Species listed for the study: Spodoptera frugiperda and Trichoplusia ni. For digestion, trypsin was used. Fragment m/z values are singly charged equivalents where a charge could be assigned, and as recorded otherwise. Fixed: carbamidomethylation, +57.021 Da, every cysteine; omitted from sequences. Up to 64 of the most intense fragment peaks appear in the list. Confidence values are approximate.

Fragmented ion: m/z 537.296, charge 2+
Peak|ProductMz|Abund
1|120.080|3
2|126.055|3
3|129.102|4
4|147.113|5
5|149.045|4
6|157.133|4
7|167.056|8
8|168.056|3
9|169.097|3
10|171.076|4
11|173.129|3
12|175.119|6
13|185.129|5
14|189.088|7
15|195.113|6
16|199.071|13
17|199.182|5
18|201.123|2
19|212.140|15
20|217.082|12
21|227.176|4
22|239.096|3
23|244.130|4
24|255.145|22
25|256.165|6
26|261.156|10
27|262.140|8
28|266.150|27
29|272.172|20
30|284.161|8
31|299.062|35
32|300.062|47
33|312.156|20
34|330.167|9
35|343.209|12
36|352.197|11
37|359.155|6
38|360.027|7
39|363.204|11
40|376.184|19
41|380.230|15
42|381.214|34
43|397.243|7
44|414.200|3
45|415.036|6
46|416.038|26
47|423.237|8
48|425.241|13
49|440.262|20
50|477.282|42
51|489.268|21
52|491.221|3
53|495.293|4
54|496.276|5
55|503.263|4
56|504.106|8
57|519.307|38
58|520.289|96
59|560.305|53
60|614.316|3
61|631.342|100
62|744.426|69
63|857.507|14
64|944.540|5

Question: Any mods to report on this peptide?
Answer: None.

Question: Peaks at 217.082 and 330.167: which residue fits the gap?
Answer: Peak-to-peak difference 113.085; matches leucine or isoleucine (L/I), residue mass 113.084.

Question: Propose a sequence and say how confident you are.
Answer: {"ESILAALNDK": "very strong, 99%"}

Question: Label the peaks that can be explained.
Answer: [(631.342, "y6"), (744.426, "y7"), (560.305, "y5"), (489.268, "y4"), (312.156, "b3-H2O"), (376.184, "y3"), (857.507, "y8"), (199.071, "b2-H2O"), (425.241, "b4-H2O"), (217.082, "b2"), (330.167, "b3"), (262.140, "y2"), (189.088, "a2"), (359.155, "y3-NH3"), (256.165, "internal-LAA"), (496.276, "b5-H2O"), (944.540, "y9"), (147.113, "y1"), (129.102, "y1-H2O"), (244.130, "y2-H2O"), (414.200, "internal-ALND"), (614.316, "y6-NH3")]

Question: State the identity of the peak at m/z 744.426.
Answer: The ion at m/z 744.426 is y7, corresponding to the last 7 residues (LAALNDK), charge 1+.

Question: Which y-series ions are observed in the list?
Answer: y1, y2, y3, y4, y5, y6, y7, y8 and y9.

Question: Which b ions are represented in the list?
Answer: b2 and b3.